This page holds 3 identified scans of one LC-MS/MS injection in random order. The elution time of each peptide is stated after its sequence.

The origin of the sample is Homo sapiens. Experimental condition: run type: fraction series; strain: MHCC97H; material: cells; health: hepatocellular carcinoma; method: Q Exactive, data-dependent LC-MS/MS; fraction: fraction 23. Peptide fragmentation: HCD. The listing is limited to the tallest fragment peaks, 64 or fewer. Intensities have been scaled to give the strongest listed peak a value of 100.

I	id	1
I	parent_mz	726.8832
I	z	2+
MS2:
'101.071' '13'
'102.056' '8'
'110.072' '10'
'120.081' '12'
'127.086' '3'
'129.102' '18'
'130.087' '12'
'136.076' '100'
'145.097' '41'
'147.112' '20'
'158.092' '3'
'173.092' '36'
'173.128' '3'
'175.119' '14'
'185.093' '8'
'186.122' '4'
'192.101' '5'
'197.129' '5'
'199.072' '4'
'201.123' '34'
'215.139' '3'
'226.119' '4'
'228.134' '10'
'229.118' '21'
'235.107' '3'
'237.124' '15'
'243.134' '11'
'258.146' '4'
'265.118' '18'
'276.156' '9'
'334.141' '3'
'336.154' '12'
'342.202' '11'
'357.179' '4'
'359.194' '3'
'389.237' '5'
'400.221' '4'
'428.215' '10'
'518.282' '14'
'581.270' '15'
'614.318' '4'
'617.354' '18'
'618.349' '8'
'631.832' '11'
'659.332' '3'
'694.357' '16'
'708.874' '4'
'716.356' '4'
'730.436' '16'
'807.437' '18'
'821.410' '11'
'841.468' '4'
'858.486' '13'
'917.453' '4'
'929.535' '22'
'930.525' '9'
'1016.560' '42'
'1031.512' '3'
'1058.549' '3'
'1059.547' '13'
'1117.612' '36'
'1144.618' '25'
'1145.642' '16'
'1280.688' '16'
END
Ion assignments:
ion	m/z
y1	147.112
y2	276.156
y3	389.237
y4	518.282
y5	617.354
y6	730.436
y7	858.486
y8	929.535
y9	1016.560
y10	1117.612
y11	1280.688
b2	173.092
b3	336.154
y1-18	129.102
y1-17	130.087
y2-18	258.146
y7-17	841.468
y11-18^2	631.832
a2	145.097
internal VE-28	201.123
internal EL-28	215.139
internal VE	229.118
internal AY	235.107
internal YT-28	237.124
internal EL	243.134
internal YT	265.118
internal LVE	342.202
internal SAQL	400.221
imm(Q)	101.071
imm(E)	102.056
imm(Y)	136.076
Putative IDs: {"TAYTSAQLVELEK": "secure, 99%"}
tR = 22.1 min

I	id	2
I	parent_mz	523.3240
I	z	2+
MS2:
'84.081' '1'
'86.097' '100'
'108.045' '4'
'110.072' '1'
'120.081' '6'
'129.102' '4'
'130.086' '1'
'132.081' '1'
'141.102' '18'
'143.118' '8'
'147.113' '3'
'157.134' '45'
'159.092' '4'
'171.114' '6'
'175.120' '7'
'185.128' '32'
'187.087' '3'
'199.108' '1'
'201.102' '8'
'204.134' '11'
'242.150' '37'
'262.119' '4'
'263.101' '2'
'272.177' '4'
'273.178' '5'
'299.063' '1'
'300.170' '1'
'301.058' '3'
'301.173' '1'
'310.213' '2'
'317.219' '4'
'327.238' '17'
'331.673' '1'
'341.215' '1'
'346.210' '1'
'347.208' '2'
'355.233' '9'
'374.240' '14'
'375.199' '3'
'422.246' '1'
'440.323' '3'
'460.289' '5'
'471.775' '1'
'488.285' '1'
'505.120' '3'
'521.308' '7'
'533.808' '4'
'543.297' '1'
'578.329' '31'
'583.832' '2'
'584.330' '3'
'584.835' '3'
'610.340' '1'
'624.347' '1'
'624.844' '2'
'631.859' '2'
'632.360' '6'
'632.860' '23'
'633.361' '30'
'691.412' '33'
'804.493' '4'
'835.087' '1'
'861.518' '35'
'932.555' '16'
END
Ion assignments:
ion	m/z
y1	147.113
y2	204.134
y3	317.219
y4	374.240
y5	521.308
y6	578.329
y7	691.412
y7^2	346.210
y8	804.493
y9	861.518
y10	932.555
b2	185.128
b3	242.150
b4	355.233
y1-18	129.102
y1-17	130.086
a2	157.134
a4	327.238
internal GL-28	143.118
internal GL	171.114
internal GFG	262.119
internal GLLG	341.215
internal LGFG	375.199
imm(K-17)	84.081
imm(L/I)	86.097
imm(F)	120.081
Putative IDs: {"LAGLLGFGLGK": "secure, 99%"}
tR = 32.6 min

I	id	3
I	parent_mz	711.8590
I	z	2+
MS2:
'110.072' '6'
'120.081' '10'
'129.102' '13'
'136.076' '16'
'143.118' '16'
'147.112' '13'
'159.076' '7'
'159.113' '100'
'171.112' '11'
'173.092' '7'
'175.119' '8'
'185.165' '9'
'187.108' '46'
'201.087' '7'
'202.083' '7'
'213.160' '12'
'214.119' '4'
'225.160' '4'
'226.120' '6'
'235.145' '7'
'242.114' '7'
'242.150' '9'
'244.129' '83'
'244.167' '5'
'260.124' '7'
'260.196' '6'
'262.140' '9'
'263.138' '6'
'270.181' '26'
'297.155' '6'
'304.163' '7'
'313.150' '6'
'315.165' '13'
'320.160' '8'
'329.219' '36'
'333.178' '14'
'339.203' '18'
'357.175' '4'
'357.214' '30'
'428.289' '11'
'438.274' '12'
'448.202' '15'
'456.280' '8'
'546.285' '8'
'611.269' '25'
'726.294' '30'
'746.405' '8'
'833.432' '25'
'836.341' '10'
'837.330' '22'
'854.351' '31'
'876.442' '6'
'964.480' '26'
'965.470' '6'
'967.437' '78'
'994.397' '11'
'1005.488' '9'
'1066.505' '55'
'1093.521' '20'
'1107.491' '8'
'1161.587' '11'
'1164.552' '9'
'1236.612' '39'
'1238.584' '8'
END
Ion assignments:
ion	m/z
y1	147.112
y2	262.140
y3	333.178
y4	448.202
y5	611.269
y6	726.294
y7	854.351
y8	967.437
y9	1066.505
y11	1236.612
b2	187.108
b3	244.129
b4	357.214
b5	456.280
b11	1161.587
y1-18	129.102
y3-18	315.165
y7-18	836.341
y7-17	837.330
b3-18	226.120
b4-18	339.203
b5-18	438.274
a2	159.113
a4	329.219
a5	428.289
internal GL-28	143.118
internal GL	171.112
internal LV-28	185.165
internal LV	213.160
internal IQ	242.150
internal VGL	270.181
internal IQD	357.175
imm(Y)	136.076
Putative IDs: {"SVGLVIQDYDADK": "secure, 99%"}
tR = 23.5 min